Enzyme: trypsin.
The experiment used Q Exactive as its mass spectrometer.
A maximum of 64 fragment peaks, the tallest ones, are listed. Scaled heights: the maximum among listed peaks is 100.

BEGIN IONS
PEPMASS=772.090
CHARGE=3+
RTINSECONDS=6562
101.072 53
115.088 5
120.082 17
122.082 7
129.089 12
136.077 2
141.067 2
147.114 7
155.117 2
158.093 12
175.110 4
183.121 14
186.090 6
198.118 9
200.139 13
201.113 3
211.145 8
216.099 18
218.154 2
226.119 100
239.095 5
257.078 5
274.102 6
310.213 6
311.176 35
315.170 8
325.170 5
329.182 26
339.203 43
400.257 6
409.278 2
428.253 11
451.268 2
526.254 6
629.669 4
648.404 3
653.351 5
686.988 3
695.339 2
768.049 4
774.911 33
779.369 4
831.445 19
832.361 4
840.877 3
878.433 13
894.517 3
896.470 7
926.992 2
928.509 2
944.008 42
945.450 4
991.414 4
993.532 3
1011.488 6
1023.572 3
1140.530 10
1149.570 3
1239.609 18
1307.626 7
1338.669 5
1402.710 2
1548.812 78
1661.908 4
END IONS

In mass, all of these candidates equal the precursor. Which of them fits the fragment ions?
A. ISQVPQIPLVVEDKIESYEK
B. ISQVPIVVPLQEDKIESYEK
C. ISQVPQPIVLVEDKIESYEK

(A)
Per candidate, the matched b and y ions number 16 for A, 9 for B and 13 for C.

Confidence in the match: 0.99
Explained peaks:
101.072,immonium Q
136.077,immonium Y
147.114,y1
211.145,internal IP
216.099,internal SQ
226.119,internal PQ
310.213,internal PLV
311.176,b3-H2O
329.182,b3
339.203,internal PQI
400.257,a4
409.278,internal PLVV
428.253,b4
526.254,y4
648.404,internal PQIPLV
653.351,b6
774.911,y13^2
831.445,y14^2
896.470,y7
944.008,y16^2
993.532,y17^2
1011.488,y8
1140.530,y9
1239.609,y10
1338.669,y11
1548.812,y13
1661.908,y14